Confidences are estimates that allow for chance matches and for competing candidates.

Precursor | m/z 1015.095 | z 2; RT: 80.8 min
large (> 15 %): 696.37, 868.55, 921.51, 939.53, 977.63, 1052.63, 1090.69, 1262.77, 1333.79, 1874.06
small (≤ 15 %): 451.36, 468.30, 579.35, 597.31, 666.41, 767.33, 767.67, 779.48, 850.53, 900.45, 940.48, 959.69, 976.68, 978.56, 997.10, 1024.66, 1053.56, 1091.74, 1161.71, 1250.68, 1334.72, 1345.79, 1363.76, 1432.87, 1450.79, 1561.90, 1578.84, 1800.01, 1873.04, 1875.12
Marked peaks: 451.36 y1, 666.41 y4, 779.48 y5, 977.63 y7, 1090.69 y8, 1161.71 y9, 1262.77 y10, 1333.79 y11, 1432.87 y12, 1561.90 y13, 468.30 b1, 597.31 b2, 696.37 b3, 767.33 b4, 868.55 b5, 939.53 b6, 1052.63 b7, 1250.68 b9, 1363.76 b10, 1450.79 b11, 1578.84 b13, 959.69 y7-H2O, 850.53 b5-H2O, 921.51 b6-H2O, 1345.79 b10-H2O, 1024.66 a7, 579.35 y3 or b2-H2O, 940.48 b6 isotope, 978.56 y7 isotope, 1053.56 b7 isotope, 1091.74 y8 isotope, 1334.72 y11 isotope
What it could be:
1. [TMTpro]-YEVATALPTLSGAK[TMTpro]: secure, 99%
Share of listed intensity explained: 87% | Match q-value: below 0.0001 | Precursor neutral mass: 2028.175 Da | Order taken from the database: P8-T9, G12-A13

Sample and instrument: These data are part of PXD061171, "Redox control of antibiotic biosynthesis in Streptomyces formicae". The material is from Streptomyces formicae. Recorded for this sample: material: whole-cell biomass; medium: SFM agar; time: 5 days growth. Digestion was done with trypsin. Spectra were acquired by CID fragmentation; the instrument was Orbitrap Eclipse. Expect fragment mass errors of up to 0.5 m/z.